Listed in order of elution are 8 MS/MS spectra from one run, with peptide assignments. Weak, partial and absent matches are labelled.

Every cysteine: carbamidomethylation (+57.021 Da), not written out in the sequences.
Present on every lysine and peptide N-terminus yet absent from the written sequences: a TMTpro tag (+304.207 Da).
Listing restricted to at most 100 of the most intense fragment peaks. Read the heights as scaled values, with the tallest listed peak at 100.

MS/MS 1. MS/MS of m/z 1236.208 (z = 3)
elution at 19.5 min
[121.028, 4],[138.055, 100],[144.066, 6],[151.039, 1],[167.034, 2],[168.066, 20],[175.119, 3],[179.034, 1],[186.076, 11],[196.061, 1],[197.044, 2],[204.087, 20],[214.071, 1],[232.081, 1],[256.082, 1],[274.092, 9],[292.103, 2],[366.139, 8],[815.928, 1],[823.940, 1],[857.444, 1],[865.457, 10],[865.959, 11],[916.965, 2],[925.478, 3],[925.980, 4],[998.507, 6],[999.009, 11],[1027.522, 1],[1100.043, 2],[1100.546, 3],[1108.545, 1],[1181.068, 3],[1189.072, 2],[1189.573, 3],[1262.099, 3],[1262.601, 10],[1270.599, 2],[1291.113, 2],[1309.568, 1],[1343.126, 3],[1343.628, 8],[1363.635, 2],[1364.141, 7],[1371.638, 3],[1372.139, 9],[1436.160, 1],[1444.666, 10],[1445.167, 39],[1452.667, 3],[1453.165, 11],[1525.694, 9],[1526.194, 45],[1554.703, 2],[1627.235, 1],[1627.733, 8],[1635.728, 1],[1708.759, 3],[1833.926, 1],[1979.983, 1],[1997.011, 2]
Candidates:
1. EIRHN(+2059.73)STGCLR	0.90
Theoretical neutral mass: 3705.5993 Da
Intensity explained: 48%
Bond coverage: 2 of 10
Residues whose order the peaks leave open: E1-I2, R3-L10
Matched peaks: 175.119 = y1; 1100.546 = y9; 138.055 = HexNAc fragment oxonium; 144.066 = HexNAc fragment oxonium; 168.066 = HexNAc-2H2O oxonium; 186.076 = HexNAc-H2O oxonium; 204.087 = HexNAc oxonium; 274.092 = NeuAc-H2O oxonium; 292.103 = NeuAc oxonium; 366.139 = HexHexNAc oxonium; 823.940 = Y0++; 925.478 = Y1++; 998.507 = Y1+Fuc++; 1100.043 = Y2+Fuc++; 1189.072 = Y4++; 925.980 = Y1++ isotope; 999.009 = Y1+Fuc++ isotope; 1189.573 = Y4++ isotope

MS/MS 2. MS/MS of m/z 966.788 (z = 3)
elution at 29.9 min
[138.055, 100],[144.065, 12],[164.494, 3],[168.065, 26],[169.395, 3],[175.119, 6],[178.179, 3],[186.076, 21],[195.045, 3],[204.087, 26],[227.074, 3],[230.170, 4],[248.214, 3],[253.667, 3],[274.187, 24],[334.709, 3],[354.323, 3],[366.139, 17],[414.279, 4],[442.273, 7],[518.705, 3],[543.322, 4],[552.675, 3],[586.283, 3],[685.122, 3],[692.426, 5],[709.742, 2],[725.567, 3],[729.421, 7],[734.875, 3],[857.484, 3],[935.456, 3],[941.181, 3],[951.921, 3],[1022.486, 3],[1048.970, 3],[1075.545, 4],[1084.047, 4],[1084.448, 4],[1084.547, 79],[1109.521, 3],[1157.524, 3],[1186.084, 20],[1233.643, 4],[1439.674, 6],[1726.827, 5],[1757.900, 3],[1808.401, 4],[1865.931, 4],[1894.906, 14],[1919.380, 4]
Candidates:
1. HTSVQTTSSGSGPFTDVR, carrying O-linked sugar of composition HexNAc2Hex2 (+730.264 Da) at an undetermined site	0.90
Matched peaks: 175.119 = y1; 274.187 = y2; 935.456 = y9; 1022.486 = y10; 1109.521 = y11; 1439.674 = y14; 1726.827 = y17; 442.273 = b1; 543.322 = b2; 729.421 = b4; 857.484 = b5; 1233.643 = b9; 1894.906 = b16; 414.279 = a1; 138.055 = HexNAc fragment oxonium; 144.065 = HexNAc fragment oxonium; 168.065 = HexNAc-2H2O oxonium; 186.076 = HexNAc-H2O oxonium; 204.087 = HexNAc oxonium; 366.139 = HexHexNAc oxonium; 1084.547 = Y0++; 1186.084 = Y1++

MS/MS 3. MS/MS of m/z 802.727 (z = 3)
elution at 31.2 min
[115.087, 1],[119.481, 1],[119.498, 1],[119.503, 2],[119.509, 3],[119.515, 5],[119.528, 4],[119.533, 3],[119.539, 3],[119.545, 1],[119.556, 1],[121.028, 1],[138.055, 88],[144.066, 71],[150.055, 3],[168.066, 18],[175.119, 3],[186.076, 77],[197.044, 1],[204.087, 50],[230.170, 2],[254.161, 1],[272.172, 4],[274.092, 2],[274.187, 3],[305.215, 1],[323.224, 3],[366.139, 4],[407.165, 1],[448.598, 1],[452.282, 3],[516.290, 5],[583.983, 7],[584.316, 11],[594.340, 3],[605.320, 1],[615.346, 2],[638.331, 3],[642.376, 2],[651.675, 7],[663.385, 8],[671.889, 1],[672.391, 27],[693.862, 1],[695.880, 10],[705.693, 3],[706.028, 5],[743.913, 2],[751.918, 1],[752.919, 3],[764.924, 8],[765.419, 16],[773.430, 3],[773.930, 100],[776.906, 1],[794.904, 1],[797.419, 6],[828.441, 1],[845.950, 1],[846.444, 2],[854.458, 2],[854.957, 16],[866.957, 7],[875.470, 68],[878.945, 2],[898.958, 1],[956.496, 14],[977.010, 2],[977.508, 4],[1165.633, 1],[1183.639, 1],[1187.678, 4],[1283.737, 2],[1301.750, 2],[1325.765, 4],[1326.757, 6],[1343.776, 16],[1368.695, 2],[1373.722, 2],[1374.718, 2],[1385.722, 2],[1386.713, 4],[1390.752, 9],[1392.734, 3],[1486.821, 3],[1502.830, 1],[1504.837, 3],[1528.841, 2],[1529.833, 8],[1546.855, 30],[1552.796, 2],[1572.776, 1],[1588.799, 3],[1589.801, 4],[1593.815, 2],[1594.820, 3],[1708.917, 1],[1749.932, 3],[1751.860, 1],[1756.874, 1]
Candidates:
1. FYTTVRPR + O-linked sugar of composition HexNAc3Hex1NeuAc1 (+1062.386 Da) (site open)	0.90
Matched peaks: 175.119 = y1; 272.172 = y2; 452.282 = b1; 615.346 = b2; 254.161 = y2-H2O; 875.470 = y7-NH3; 138.055 = HexNAc fragment oxonium; 144.066 = HexNAc fragment oxonium; 168.066 = HexNAc-2H2O oxonium; 186.076 = HexNAc-H2O oxonium; 204.087 = HexNAc oxonium; 274.092 = NeuAc-H2O oxonium; 366.139 = HexHexNAc oxonium; 448.598 = Y0+++; 516.290 = Y1+++; 672.391 = Y0++; 773.930 = Y1++; 1343.776 = Y0; 1546.855 = Y1; 305.215 = intact tag

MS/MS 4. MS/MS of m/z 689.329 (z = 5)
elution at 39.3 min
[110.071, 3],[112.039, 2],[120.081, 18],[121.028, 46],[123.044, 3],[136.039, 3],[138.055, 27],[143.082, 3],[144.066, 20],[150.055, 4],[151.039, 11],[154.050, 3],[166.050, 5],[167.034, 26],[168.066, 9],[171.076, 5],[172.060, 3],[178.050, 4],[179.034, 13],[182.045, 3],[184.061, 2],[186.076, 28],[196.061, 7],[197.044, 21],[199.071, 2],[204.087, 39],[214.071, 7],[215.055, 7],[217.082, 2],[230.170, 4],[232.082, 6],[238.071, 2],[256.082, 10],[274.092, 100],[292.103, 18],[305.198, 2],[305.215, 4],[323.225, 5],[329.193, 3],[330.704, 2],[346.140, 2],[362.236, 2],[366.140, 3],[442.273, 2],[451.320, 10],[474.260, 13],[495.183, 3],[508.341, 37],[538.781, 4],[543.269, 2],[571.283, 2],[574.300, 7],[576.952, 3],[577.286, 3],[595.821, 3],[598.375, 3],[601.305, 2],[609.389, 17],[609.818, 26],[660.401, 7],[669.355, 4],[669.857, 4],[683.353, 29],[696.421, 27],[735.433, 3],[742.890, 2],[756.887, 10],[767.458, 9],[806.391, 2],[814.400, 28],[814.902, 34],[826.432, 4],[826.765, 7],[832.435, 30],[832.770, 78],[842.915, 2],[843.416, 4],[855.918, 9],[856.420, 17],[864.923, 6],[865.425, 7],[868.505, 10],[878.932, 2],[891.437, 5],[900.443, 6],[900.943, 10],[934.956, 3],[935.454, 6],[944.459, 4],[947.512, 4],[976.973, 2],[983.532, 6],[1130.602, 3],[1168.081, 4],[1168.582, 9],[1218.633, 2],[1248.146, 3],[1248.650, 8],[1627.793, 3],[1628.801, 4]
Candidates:
1. HRHPDEAAFFDTASTGK and O-linked sugar of composition HexNAc1Hex1NeuAc2 (+947.323 Da), position not fixed by the fragments	0.90
Matched peaks: 451.320 = y1; 508.341 = y2; 609.389 = y3; 305.198 = y3++; 696.421 = y4; 767.458 = y5; 868.505 = y6; 983.532 = y7; 1130.602 = y8; 442.273 = b1; 598.375 = b2; 735.433 = b3; 947.512 = b5; 474.260 = b5++; 538.781 = b6++; 574.300 = b7++; 1218.633 = b8; 609.818 = b8++; 683.353 = b9++; 756.887 = b10++; 1627.793 = b11; 814.400 = b11++; 543.269 = b11+++; 864.923 = b12++; 576.952 = b12+++; 900.443 = b13++; 601.305 = b8-NH3++; 855.918 = b12-H2O++; 891.437 = b13-H2O++; 934.956 = b14-H2O++; 935.454 = b14-NH3++; 138.055 = HexNAc fragment oxonium; 144.066 = HexNAc fragment oxonium; 168.066 = HexNAc-2H2O oxonium; 186.076 = HexNAc-H2O oxonium; 204.087 = HexNAc oxonium; 274.092 = NeuAc-H2O oxonium; 292.103 = NeuAc oxonium; 366.140 = HexHexNAc oxonium; 832.435 = Y0+++; 1248.146 = Y0++; 143.082 = int(AA); 199.071 = int(DT-H2O); 217.082 = int(DT); 110.071 = imm. H; 120.081 = imm. F; 305.215 = intact tag; 577.286 = b12+++ isotope; 814.902 = b11++ isotope; 832.770 = Y0+++ isotope; 856.420 = b12-H2O++ isotope; 865.425 = b12++ isotope; 900.943 = b13++ isotope; 1248.650 = Y0++ isotope; 1628.801 = b11 isotope

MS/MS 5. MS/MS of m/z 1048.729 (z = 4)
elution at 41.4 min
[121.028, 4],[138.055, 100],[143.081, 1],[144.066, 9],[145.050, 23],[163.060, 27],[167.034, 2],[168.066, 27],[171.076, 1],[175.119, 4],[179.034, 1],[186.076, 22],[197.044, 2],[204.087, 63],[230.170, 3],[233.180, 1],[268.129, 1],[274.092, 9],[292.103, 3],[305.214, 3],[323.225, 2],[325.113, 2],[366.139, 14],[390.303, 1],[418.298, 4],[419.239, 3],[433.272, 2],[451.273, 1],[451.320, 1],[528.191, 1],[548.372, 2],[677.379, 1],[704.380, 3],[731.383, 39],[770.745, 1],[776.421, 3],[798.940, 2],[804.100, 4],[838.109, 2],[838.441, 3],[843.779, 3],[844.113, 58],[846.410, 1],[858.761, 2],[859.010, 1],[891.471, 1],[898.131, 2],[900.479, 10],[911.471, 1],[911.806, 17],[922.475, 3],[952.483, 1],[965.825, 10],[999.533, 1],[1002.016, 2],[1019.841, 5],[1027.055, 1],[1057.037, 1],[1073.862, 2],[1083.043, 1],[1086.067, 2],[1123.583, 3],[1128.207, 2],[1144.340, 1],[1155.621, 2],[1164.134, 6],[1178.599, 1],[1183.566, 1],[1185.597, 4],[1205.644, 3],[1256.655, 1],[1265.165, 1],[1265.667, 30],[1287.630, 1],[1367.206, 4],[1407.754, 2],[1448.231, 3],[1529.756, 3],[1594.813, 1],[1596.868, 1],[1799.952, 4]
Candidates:
1. INTTADEKDPTNPFR plus an N-glycan near 1865 Da; its composition is open	0.90
Matched peaks: 175.119 = y1; 419.239 = y3; 731.383 = y6; 846.410 = y7; 1407.754 = y9; 704.380 = y9++; 418.298 = b1; 1596.868 = b9; 798.940 = b9++; 390.303 = a1; 138.055 = HexNAc fragment oxonium; 144.066 = HexNAc fragment oxonium; 168.066 = HexNAc-2H2O oxonium; 186.076 = HexNAc-H2O oxonium; 204.087 = HexNAc oxonium; 366.139 = HexHexNAc oxonium; 528.191 = Hex2HexNAc oxonium; 776.421 = Y0+++; 844.113 = Y1+++; 911.806 = Y2+++; 965.825 = Y3+++; 1019.841 = Y4+++; 1073.862 = Y5+++; 1164.134 = Y0++; 1265.667 = Y1++; 1367.206 = Y2++; 1448.231 = Y3++; 677.379 = int(DEK); 305.214 = intact tag

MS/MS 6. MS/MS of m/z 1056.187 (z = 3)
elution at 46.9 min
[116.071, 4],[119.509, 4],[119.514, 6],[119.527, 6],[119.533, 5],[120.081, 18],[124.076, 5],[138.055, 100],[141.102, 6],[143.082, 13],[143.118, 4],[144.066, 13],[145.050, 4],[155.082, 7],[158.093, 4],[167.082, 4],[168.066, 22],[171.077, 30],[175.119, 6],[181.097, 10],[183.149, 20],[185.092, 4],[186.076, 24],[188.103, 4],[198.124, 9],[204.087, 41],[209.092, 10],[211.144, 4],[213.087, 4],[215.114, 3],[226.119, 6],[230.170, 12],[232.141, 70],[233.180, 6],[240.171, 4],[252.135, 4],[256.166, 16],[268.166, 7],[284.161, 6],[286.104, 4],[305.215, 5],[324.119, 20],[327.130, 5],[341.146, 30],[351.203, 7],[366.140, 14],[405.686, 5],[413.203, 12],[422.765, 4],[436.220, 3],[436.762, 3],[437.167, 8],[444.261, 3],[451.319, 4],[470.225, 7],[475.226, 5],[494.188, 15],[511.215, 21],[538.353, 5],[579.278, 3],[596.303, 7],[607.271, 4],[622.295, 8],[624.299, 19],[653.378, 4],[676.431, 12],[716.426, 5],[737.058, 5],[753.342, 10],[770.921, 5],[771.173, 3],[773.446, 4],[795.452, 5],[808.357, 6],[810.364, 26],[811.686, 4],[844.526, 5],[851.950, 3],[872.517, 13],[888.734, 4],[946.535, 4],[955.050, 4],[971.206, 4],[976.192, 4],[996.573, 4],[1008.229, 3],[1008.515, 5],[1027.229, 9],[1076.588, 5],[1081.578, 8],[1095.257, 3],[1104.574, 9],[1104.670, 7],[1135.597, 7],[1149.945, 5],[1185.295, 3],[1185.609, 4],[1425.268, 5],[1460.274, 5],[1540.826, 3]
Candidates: unidentified

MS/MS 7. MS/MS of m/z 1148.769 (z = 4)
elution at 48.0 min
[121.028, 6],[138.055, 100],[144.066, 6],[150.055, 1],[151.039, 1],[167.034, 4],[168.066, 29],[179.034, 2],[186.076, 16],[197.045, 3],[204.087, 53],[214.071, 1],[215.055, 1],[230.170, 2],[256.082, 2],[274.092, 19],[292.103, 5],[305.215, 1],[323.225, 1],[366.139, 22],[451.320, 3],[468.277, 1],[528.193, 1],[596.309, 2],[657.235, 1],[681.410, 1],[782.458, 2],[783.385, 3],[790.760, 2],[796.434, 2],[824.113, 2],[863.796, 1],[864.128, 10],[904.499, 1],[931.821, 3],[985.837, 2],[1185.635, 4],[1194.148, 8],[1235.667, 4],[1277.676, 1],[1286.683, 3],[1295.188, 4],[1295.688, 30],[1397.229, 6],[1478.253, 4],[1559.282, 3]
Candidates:
1. YAEDKFN(+2204.77)ETTEK	0.90
Theoretical neutral mass: 4591.0562 Da
Intensity explained: 87%
Bond coverage: 5 of 11
Residues whose order the peaks leave open: A2-D4, K5-E8, T10-E11
Matched peaks: 451.320 = y1; 681.410 = y3; 782.458 = y4; 468.277 = b1; 783.385 = b4; 138.055 = HexNAc fragment oxonium; 144.066 = HexNAc fragment oxonium; 168.066 = HexNAc-2H2O oxonium; 186.076 = HexNAc-H2O oxonium; 204.087 = HexNAc oxonium; 274.092 = NeuAc-H2O oxonium; 292.103 = NeuAc oxonium; 366.139 = HexHexNAc oxonium; 528.193 = Hex2HexNAc oxonium; 657.235 = HexHexNAcNeuAc oxonium; 796.434 = Y0+++; 864.128 = Y1+++; 931.821 = Y2+++; 985.837 = Y3+++; 1194.148 = Y0++; 1295.688 = Y1++; 1397.229 = Y2++; 1478.253 = Y3++; 1559.282 = Y4++; 305.215 = intact tag

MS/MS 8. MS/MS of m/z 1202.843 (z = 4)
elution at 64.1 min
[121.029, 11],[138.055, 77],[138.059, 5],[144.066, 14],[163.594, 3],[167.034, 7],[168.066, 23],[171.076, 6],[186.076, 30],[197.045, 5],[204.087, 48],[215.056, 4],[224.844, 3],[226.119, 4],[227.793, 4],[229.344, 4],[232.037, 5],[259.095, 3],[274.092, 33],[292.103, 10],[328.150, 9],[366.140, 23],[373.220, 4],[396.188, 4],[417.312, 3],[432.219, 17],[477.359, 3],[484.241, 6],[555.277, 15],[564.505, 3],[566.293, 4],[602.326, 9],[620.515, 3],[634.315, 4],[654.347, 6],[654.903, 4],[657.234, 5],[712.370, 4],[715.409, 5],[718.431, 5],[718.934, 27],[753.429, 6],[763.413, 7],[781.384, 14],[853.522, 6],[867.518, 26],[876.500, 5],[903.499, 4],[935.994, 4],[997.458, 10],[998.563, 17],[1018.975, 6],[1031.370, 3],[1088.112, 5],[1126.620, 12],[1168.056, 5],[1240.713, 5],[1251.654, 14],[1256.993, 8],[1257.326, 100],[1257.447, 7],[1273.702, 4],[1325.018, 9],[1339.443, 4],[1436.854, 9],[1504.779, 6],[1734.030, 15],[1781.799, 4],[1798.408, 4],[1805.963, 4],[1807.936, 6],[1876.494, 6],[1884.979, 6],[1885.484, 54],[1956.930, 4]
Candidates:
1. IETDIKQPTVPASGEELENITDFSSSPTR, glycosylated (about 1038 Da of glycan, composition uncertain)	0.90
Matched peaks: 373.220 = y3; 634.315 = y6; 781.384 = y7; 997.458 = y9; 1018.975 = y19++; 763.413 = b4; 876.500 = b5; 654.903 = b6++; 1436.854 = b7; 718.934 = b7++; 1734.030 = b10; 867.518 = b10++; 1088.112 = b15++; 1273.702 = b18++; 138.055 = HexNAc fragment oxonium; 144.066 = HexNAc fragment oxonium; 168.066 = HexNAc-2H2O oxonium; 186.076 = HexNAc-H2O oxonium; 204.087 = HexNAc oxonium; 366.140 = HexHexNAc oxonium; 1257.326 = Y0+++; 1325.018 = Y1+++; 1885.484 = Y0++; 226.119 = int(QP); 259.095 = int(EE)

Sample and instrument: Material from Homo sapiens was analysed. Glycoproteomic profiling of human aortic valve leaflets to study extracellular matrix and proteoglycan (hyalectan) remodeling in calcific aortic valve disease. Control valves from transplant donors were compared with noncalcified and calcified regions of diseased valves, multiplexed by TMTpro labelling with a pooled reference channel. Enzyme used for proteolysis: trypsin. Measured on Orbitrap Ascend (HCD).